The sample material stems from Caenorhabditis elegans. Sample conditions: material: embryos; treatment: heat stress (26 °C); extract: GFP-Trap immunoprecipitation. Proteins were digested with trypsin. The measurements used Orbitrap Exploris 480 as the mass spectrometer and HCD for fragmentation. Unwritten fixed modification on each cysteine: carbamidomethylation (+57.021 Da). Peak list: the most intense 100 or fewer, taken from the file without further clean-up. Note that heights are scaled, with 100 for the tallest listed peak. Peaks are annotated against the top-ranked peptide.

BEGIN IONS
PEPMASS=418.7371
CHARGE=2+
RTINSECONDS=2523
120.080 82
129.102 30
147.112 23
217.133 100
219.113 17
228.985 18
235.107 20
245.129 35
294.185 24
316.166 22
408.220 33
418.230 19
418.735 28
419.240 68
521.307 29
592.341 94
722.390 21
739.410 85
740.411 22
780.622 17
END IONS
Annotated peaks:
mz,ion
147.112,y1
294.185,y2
408.220,y3
521.307,y4
592.341,y5
739.410,y6
245.129,b2
316.166,b3
129.102,y1-H2O
722.390,y6-NH3
217.133,a2
418.735,precursor 2+
219.113,internal FA
120.080,F immonium
740.411,y6 isotope
Top candidate: PFALNFK
Chance of being right: 99%
PTMs: none
Calculated monoisotopic mass: 835.4592 Da
Precursor mass error: +0.5 ppm
Intensity explained: 82%
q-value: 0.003
Protein: CCR4-NOT transcription complex subunit let-711 (let-711, Q20937)
Position in protein: 2390-2396
Species: Caenorhabditis elegans
Neutral mass: 835.460 Da
Peptide ends: one end was not made by the enzyme
Residues the ladder does not order: none